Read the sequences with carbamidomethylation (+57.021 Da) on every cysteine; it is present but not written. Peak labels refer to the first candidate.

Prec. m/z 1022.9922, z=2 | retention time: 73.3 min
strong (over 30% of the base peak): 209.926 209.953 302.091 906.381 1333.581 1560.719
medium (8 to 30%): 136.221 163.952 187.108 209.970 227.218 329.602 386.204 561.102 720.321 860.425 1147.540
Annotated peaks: 720.321: y6+ | 906.381: y8+ +GE | 1147.540: y10+ +QI | 1333.581: y12+ +AD | 1560.719: y14+ +NI | 187.108: b2+ +SV | 386.204: b4+ +AQ
Putative peptide: SVAQVNIADQIGESDDVER
Est. probability: 90%
Mods: none | Monoisotopic mass: 2043.9709 Da | Explained intensity: 42% | Bonds covered: 7 of 18 | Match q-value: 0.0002 | Precursor neutral mass: 2043.970 Da

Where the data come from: Organism of origin: Arabidopsis thaliana. Experimental condition: strain: Columbia-0; genotype: wild type. The peptides come from proteins digested with trypsin. The spectra come from Q Exactive HF, and fragmentation was by HCD.